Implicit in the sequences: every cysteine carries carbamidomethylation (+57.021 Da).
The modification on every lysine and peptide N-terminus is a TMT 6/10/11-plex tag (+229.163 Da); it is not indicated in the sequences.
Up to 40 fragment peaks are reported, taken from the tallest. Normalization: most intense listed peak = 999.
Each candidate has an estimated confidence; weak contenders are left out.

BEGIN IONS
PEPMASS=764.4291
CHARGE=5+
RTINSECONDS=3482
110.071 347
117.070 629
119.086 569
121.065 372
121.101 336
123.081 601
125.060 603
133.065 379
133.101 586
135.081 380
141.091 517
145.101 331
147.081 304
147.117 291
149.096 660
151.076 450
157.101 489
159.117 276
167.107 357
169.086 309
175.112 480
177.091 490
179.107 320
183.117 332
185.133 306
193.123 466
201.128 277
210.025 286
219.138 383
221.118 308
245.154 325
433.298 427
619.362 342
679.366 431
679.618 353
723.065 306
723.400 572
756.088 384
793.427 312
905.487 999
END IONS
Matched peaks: 433.298 is y2 +GK, 619.362 is y4 +GE, 793.427 is y6 +SS, 723.065 is b12+++, 756.088 is b13+++ +V, 905.487 is b17+++, 110.071 is immonium H, 723.400 is b12+++ isotope
Putative peptide: KDHEKAEFEVHEVYAVDVLVSSGEGK, probability 0.60

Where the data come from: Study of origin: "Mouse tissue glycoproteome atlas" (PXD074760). Species of origin: Mus musculus. Recorded for this sample: strain: C57BL/6N; material: small intestine; extract: glycopeptide enriched (ZIC-HILIC); sex: 5 male and 5 female mice plus pooled reference in one TMT set. Protease: trypsin. Instrument used: Orbitrap Exploris 240. Fragmentation used: HCD.